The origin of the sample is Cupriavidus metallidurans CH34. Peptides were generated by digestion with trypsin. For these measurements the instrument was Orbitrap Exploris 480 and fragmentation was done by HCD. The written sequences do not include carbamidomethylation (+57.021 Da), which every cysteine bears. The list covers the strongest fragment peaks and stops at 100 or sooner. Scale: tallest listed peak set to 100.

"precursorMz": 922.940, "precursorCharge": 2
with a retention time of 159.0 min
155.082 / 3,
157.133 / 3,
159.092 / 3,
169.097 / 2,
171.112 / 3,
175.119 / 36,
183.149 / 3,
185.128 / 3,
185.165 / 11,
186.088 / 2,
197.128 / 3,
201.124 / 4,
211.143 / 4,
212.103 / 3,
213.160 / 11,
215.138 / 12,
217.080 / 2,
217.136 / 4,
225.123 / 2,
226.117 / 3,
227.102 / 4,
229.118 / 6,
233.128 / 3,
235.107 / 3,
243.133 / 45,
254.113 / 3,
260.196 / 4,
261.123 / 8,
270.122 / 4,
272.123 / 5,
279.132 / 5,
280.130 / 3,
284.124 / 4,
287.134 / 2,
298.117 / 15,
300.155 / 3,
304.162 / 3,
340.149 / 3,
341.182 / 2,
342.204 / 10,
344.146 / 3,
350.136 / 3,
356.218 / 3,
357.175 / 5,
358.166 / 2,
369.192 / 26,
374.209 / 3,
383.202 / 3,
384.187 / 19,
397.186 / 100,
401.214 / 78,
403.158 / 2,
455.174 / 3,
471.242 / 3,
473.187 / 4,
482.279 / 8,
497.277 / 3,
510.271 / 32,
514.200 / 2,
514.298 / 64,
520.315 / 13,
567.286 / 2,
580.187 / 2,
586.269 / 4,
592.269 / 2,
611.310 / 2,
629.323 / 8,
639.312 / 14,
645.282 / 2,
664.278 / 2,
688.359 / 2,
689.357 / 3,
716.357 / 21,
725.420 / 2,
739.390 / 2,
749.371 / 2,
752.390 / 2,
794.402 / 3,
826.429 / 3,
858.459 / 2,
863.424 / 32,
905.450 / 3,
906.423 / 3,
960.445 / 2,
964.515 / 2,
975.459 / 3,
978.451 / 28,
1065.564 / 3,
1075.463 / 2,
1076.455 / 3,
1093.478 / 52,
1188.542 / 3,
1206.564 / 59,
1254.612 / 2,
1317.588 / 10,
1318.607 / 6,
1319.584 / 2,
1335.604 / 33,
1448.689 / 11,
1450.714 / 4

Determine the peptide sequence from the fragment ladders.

A neutral mass of 1843.865 Da follows from the precursor at m/z 922.940 with charge 2+.

y-ion ladder, read starting at the C-terminus, from H2O plus a proton (19.018):
y1 175.119: +156.101 = R
y2 304.162: +129.043 = E
y3 401.214: +97.052 = P
y4 514.298: +113.084 = L/I
y5 629.323: +115.025 = D
y6 716.357: +87.034 = S
y7 863.424: +147.067 = F
y8 978.451: +115.027 = D
y9 1093.478: +115.027 = D
y10 1206.564: +113.086 = L/I
y11 1335.604: +129.040 = E
y12 1448.689: +113.085 = L/I
From the end of the y ladder to the whole peptide (MH+): 396.18 = a gap that this step does not resolve

b series, reading in from the N-terminus, initial value a proton (1.007):
b? 298.117: +297.110 = a gap that this step does not resolve
b? 397.186: +99.069 = V
b? 510.271: +113.085 = L/I
b? 639.312: +129.041 = E
b? 752.390: +113.078 = L/I

Sequence with mass gaps: {297.110}VLELDDFSDLPER. Read L as L or I.

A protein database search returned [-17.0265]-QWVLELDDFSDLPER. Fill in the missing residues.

297.110: [-17.0265]-QW, 297.111 by calculation
Total: 1843.863 Da calculated, 1843.865 Da from the precursor.

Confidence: almost certain
Interpreted peaks: y1+ 175.12 | y2+ 304.16 | y3+ 401.21 | y4+ 514.30 | y5+ 629.32 | y6+ 716.36 | y7+ 863.42 | y8+ 978.45 | y9+ 1093.48 | y10+ 1206.56 | y11+ 1335.60 | y12+ 1448.69 | b2+ 298.12 | b3+ 397.19 | b4+ 510.27 | b5+ 639.31 | b6+ 752.39 | y2-NH3+ 287.13 | y3-H2O+ 383.20 | y3-NH3+ 384.19 | y5-H2O+ 611.31 | y8-H2O+ 960.45 | y9-H2O+ 1075.46 | y9-NH3+ 1076.46 | y10-H2O+ 1188.54 | y11-H2O+ 1317.59 | a2+ 270.12 | a3+ 369.19 | a4+ 482.28 | int(LP-CO) 183.15 | int(VL-CO) 185.17 | int(LD-CO) 201.12 | int(LP) 211.14 | int(VL) 213.16 | int(LE-CO) 215.14 | int(LE-H2O) 225.12 | int(PE) 227.10 | int(LD) 229.12 | int(FS) 235.11 | int(LE) 243.13 | int(VLE) 342.20 | int(LDD) 344.15 | int(DFS) 350.14 | int(LEL) 356.22 | int(LELD) 471.24 | int(ELDD) 473.19 | imm(W) 159.09